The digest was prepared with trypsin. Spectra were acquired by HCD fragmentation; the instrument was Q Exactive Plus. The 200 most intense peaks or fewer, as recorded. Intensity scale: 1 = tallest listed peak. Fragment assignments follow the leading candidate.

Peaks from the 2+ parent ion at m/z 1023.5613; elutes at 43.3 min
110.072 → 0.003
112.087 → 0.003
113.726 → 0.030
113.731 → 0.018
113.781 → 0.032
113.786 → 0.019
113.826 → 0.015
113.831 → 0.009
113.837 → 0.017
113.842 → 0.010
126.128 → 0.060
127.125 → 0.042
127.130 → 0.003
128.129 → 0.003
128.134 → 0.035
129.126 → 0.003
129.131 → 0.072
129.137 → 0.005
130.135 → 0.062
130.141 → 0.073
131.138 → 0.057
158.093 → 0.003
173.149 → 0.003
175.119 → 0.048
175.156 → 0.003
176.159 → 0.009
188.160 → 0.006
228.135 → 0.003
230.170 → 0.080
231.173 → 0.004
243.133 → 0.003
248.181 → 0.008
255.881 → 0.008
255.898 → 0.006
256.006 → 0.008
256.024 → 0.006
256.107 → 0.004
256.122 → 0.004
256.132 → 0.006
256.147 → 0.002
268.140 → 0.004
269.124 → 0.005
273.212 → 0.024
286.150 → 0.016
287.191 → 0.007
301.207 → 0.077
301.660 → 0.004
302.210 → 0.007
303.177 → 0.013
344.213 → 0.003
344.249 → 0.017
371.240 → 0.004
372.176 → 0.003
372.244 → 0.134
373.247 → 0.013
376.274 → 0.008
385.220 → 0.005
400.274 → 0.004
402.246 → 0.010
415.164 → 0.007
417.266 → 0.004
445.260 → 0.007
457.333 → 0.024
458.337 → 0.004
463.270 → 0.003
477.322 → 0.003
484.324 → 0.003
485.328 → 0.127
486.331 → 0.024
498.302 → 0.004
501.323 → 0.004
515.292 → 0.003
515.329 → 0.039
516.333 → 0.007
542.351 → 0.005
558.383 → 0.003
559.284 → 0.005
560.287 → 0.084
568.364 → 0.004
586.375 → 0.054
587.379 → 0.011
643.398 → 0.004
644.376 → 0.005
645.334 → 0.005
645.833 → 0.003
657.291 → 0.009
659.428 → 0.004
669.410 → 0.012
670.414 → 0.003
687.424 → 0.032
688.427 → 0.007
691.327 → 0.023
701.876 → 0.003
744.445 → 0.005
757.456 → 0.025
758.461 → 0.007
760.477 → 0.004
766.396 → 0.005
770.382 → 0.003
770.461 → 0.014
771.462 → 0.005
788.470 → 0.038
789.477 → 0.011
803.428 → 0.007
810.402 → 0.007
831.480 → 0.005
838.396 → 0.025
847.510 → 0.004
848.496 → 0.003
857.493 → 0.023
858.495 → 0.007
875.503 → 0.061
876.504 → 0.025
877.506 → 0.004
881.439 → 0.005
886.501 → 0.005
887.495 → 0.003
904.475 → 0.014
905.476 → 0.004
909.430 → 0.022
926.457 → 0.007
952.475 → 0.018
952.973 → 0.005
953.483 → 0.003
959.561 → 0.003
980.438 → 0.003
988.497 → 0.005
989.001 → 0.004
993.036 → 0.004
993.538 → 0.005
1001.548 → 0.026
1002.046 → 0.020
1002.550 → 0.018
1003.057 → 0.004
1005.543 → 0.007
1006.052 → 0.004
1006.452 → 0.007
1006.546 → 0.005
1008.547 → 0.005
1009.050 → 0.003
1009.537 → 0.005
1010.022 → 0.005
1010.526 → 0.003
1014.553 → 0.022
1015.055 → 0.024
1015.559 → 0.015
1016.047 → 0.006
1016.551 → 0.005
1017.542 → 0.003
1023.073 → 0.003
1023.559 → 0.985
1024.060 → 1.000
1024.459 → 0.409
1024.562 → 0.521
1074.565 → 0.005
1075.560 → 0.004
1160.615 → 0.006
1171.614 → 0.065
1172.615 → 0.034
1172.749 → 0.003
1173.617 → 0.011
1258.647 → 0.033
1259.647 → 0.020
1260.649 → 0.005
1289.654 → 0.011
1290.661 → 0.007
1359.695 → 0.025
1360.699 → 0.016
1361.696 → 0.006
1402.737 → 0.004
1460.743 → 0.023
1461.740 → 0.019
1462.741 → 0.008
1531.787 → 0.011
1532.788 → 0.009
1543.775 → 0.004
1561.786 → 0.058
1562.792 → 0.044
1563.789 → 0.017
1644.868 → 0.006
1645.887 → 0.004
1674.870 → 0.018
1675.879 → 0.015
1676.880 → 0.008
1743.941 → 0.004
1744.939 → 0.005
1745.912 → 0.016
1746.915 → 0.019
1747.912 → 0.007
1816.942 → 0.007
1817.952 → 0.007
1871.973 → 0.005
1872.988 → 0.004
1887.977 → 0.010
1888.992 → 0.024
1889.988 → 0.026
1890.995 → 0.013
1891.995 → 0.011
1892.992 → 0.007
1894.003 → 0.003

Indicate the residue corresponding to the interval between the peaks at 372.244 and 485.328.
The residue mass of leucine or isoleucine (L/I) is 113.084, which matches the gap of 113.084.

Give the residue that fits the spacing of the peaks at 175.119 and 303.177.
Subtraction gives 128.058, which matches the residue mass of glutamine (Q) (128.059).

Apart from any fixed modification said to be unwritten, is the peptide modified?
Yes. To be listed: a TMT 6/10/11-plex tag on the N-terminus.

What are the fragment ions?
112.087 imm R-NH3
126.128 tag reporter
127.125 tag reporter
127.130 tag reporter
128.129 tag reporter
128.134 tag reporter
129.126 tag reporter
129.131 tag reporter
129.137 tag reporter
130.135 tag reporter
130.141 tag reporter
131.138 tag reporter
158.093 y1-NH3+
175.119 y1+
228.135 internal VQ
230.170 whole tag
231.173 whole tag 13C
243.133 internal EL
273.212 a1+
286.150 y2-NH3+
301.207 b1+
302.210 b1+ 13C
303.177 y2+
344.249 a2+
372.176 internal ELE
372.244 b2+
373.247 b2+ 13C
385.220 y3-NH3+
402.246 y3+
415.164 internal PGME
457.333 a3+
458.337 a3+ 13C
485.328 b3+
486.331 b3+ 13C
498.302 y4-NH3+
515.329 y4+
516.333 y4+ 13C
558.383 a4+
568.364 b4-H2O+
586.375 b4+
587.379 b4+ 13C
644.376 y5+
657.291 internal PGMELE
659.428 a5+
669.410 b5-H2O+
670.414 b5-H2O+ 13C
687.424 b5+
688.427 b5+ 13C
757.456 y6+
758.461 y6+ 13C
760.477 a6+
770.461 b6-H2O+
771.462 b6-H2O+ 13C
788.470 b6+
789.477 b6+ 13C
847.510 a7+
857.493 b7-H2O+
858.495 b7-H2O+ 13C
875.503 b7+
876.504 b7+ 13C
877.506 b7+ 13C2
886.501 y7+
1014.553 parent-H2O++
1015.055 parent-H2O++ 13C
1015.559 parent-H2O++ 13C2
1017.542 y8+
1023.559 parent++
1024.060 parent++ 13C
1024.562 parent++ 13C2
1074.565 y9+
1075.560 y9+ 13C
1160.615 b10+
1171.614 y10+
1172.615 y10+ 13C
1173.617 y10+ 13C2
1258.647 y11+
1259.647 y11+ 13C
1260.649 y11+ 13C2
1289.654 b11+
1290.661 b11+ 13C
1359.695 y12+
1360.699 y12+ 13C
1361.696 y12+ 13C2
1402.737 b12+
1460.743 y13+
1461.740 y13+ 13C
1462.741 y13+ 13C2
1531.787 b13+
1532.788 b13+ 13C
1543.775 y14-H2O+
1561.786 y14+
1562.792 y14+ 13C
1563.789 y14+ 13C2
1644.868 b14+
1674.870 y15+
1675.879 y15+ 13C
1676.880 y15+ 13C2
1743.941 b15+
1744.939 b15+ 13C
1745.912 y16+
1746.915 y16+ 13C
1747.912 y16+ 13C2

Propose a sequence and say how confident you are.
(tmt)-AAITTTSPGMELELVQR (99%)

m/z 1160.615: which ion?
The signal at m/z 1160.615 corresponds to b10+, namely the first 10 residues (AAITTTSPGM), charge 1+.

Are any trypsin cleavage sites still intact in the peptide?
Count: 0.

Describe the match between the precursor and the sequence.
m/z calculated: 1023.5588. Resulting error: +2.5 ppm.

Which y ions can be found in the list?
y1, y2, y3, y4, y5, y6, y7, y8, y9, y10, y11, y12, y13, y14, y15 and y16.